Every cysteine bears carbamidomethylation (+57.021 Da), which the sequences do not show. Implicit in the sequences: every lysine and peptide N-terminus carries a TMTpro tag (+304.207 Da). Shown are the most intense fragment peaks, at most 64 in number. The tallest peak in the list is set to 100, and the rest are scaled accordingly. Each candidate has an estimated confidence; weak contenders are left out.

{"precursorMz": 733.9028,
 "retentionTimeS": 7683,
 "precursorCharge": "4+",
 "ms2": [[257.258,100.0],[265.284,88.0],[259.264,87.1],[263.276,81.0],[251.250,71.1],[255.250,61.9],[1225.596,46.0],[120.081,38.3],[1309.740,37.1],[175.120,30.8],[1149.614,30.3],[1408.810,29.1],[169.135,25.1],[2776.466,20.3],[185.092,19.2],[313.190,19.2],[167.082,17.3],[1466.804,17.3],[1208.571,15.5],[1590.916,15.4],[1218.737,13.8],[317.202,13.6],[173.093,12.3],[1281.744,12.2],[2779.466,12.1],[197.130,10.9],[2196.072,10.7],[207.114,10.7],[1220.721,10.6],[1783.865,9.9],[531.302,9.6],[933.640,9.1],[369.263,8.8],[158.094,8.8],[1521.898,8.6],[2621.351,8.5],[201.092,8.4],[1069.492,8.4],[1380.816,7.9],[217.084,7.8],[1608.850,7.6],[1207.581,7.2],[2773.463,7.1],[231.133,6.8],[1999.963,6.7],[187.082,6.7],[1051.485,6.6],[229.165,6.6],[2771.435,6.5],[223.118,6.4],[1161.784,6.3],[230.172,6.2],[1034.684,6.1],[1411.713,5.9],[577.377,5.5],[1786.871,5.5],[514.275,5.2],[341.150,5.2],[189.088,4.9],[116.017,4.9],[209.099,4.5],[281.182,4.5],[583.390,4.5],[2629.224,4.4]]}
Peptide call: KPVTDCVISVPSFFTDAERR
P(correct): 99%
Theoretical neutral mass: 2931.5774 Da
Explained intensity: 29%
Backbone bonds with an ion: 10 of 19
Observed mass: 2931.582 Da
Fragment matches: y10 (1225.596), imm. F (120.081), b6 (1309.740), y1 (175.120), b7 (1408.810), parent++ (1466.804), y10-NH3 (1208.571), b9-H2O (1590.916), a6 (1281.744), y19 (2196.072), y15 (1783.865), y4 (531.302), b3 (933.640), b1++ (369.263), y1-NH3 (158.094), b8 (1521.898), a7 (1380.816), y10-H2O (1207.581), y17 (1999.963), b4 (1034.684), y12 (1411.713), y4-NH3 (514.275)

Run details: Sample origin: Cricetulus griseus. Sample details: run type: fraction series; strain: CHO-K1 GS; material: cells; extract: tryptic peptides, high pH reversed-phase fraction; fraction: fraction 4. The protease here was trypsin. Measurements were performed with timsTOF Pro as the instrument.